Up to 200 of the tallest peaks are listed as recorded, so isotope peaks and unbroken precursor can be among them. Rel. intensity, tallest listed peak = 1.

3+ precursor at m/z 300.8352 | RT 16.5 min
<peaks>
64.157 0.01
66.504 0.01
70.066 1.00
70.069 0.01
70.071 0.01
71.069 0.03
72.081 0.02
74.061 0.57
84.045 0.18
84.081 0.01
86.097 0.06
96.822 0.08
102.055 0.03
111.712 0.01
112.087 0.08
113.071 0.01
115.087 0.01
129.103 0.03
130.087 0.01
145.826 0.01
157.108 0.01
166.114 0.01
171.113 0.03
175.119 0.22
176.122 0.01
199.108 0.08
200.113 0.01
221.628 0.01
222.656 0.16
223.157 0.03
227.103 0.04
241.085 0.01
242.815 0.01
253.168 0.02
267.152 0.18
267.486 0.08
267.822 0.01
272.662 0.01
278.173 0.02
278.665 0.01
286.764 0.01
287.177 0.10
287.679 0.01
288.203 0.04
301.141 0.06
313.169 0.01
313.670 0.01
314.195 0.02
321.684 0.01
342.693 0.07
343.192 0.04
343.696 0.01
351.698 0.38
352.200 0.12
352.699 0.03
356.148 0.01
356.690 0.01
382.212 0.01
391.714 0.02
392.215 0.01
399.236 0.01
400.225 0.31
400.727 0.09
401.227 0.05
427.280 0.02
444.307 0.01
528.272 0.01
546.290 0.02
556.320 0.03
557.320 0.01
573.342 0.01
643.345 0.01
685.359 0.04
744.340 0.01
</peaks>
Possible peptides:
#1 TPEEIRR, 0.65
#2 TPEELRR, 0.30
Fragment assignments for the leading candidate:
immonium P: 70.066
a1: 74.061
y5^2+: 351.698
y6^2+: 400.225
y1: 175.119
y6^3+: 267.152
immonium E-H2O: 84.045
y3^2+: 222.656
y5^2+ 13C: 352.200
y4^2+: 287.177
y6^2+ 13C: 400.727
y6^3+ 13C: 267.486
immonium R-NH3: 112.087
b2: 199.108
y5-H2O^2+: 342.693
immonium L/I: 86.097
y6^2+ 13C2: 401.227
y5-NH3: 685.359
internal-PE: 227.103
y5-H2O^2+ 13C: 343.192
y5^2+ 13C2: 352.699
y4-NH3: 556.320
y3^2+ 13C: 223.157
a2: 171.113
immonium P 13C: 71.069
immonium E: 102.055
y6-NH3^2+: 391.714
y2-NH3: 314.195
y4-H2O^2+: 278.173
y3-NH3: 427.280
internal-PEE: 356.148
y4^2+ 13C: 287.679
y6^3+ 13C2: 267.822
y4: 573.342
y2^2+: 166.114
y1-H2O: 157.108
y5-H2O^2+ 13C2: 343.696
y1 13C: 176.122
b2 13C: 200.113
y6-NH3^2+ 13C: 392.215
internal-EIR: 399.236
y4-NH3^2+: 278.665
y3: 444.307
y4-NH3 13C: 557.320

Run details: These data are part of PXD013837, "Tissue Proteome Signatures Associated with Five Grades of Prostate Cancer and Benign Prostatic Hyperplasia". This sample is of Homo sapiens origin. Experimental condition: material: prostate tissue; clinical group: benign prostatic hyperplasia. enzyme=trypsin. Recorded with HCD fragmentation (instrument: Q Exactive).